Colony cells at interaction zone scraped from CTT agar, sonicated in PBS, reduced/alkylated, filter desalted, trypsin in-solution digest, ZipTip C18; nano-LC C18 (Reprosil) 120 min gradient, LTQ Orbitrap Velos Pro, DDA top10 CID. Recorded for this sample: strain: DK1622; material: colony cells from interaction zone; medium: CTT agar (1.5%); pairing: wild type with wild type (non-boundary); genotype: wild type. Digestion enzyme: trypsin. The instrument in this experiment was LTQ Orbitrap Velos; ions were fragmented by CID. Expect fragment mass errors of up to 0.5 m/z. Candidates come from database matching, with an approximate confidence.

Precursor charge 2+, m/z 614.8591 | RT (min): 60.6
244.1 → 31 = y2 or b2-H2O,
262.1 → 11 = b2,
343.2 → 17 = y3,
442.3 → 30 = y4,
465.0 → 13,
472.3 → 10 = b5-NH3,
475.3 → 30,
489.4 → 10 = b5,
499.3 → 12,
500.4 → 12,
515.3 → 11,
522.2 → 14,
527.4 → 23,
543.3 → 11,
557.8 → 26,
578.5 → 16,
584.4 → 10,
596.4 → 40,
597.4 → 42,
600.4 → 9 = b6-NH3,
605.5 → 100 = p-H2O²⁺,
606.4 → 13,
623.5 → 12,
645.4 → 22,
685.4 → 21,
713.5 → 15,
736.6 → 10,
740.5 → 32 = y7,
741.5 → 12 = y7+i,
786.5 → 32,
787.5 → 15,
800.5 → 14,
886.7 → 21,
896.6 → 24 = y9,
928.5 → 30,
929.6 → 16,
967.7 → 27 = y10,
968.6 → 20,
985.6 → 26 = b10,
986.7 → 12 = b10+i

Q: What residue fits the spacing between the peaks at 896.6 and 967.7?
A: Measured gap 71.1 versus residue mass 71.0: a match to alanine (A).

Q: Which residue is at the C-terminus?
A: K, that is, lysine.

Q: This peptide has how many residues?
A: 12 residues in total.

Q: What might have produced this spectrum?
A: FNAGVQAVVVPK, probability 99%

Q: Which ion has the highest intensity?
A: At m/z 605.5: p-H2O²⁺, corresponding to the whole peptide after loss of water.